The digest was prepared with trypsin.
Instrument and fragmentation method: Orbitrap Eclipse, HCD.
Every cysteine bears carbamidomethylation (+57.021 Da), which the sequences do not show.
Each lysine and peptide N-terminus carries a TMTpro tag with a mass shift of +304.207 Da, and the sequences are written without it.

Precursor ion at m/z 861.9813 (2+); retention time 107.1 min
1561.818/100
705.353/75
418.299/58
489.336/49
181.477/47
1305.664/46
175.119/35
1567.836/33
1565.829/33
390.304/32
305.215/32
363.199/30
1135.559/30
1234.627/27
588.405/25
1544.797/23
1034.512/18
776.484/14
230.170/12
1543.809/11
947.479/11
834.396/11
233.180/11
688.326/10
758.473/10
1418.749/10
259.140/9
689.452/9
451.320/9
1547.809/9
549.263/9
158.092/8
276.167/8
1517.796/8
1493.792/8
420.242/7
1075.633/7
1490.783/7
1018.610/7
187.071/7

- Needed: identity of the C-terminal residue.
  Arginine, i.e. R.

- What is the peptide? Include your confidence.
  LAVTSLEGVGESTR
How sure: high
Alternative assignments: none

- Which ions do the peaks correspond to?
  158.09 is y1-NH3 | 175.12 is y1 | 187.07 is EG internal | 259.14 is y2-NH3 | 276.17 is y2 | 305.22 is intact tag | 363.20 is y3 | 390.30 is a1 | 418.30 is b1 | 489.34 is b2 | 549.26 is y5 | 588.41 is b3 | 688.33 is y7-NH3 | 689.45 is b4 | 705.35 is y7 | 758.47 is b5-H2O | 776.48 is b5 | 834.40 is y8 | 947.48 is y9 | 1018.61 is b7 | 1034.51 is y10 | 1075.63 is b8 | 1135.56 is y11 | 1234.63 is y12 | 1305.66 is y13

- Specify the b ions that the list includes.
  b1, b2, b3, b4, b5, b7 and b8.

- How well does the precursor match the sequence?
  We calculate m/z 861.9815, so the error is -0.2 ppm.

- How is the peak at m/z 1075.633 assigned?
  m/z 1075.633: b8, the first 8 residues (LAVTSLEG), charge 1+.

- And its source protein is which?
  NADPH:adrenodoxin oxidoreductase, mitochondrial (Fdxr, Q61578, Mus musculus), residues 331 to 344.